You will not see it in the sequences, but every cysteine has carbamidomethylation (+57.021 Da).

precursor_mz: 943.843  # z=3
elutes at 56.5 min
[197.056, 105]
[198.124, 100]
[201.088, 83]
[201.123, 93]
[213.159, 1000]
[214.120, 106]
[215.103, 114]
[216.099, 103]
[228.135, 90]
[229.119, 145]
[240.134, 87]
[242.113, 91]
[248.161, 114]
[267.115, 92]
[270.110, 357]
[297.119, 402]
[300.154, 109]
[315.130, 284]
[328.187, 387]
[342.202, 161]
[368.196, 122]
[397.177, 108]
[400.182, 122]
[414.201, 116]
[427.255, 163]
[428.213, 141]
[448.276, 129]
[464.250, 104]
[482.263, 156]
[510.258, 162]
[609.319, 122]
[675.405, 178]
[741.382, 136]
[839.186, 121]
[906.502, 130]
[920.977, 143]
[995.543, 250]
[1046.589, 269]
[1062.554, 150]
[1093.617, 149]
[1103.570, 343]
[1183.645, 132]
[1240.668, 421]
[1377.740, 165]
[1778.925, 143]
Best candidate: LVEANVDVIVIDTAHGHSQGVLNTVTK (confidence 90%)
Mods: none
Matched intensity: 61%
Backbone bonds with an ion: 11 of 26
Order not shown by the fragments: L1-V2, A4-D7, I9-A14, S18-V21, L22-N23, T24-V25, T26-K27
Peak labels: {"213.159": "b2", "248.161": "y2", "297.119": "EAN-H2O internal", "300.154": "VEA internal", "315.130": "EAN internal", "328.187": "DVI internal", "342.202": "b3", "400.182": "ANVD internal", "414.201": "VEAN internal", "427.255": "VDVI internal", "428.213": "NVDV internal", "448.276": "y4", "510.258": "b5-NH3", "609.319": "b6-NH3", "675.405": "y6", "741.382": "b7", "995.543": "y19++", "1046.589": "y10", "1183.645": "y11", "1240.668": "y12", "1377.740": "y13"}

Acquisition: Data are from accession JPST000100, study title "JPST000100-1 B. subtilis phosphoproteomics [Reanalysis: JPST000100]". The biological material was derived from Bacillus subtilis. Sample details: extract: phosphopeptide enrichment. Digested with trypsin. Instrument for these spectra: TripleTOF 5600.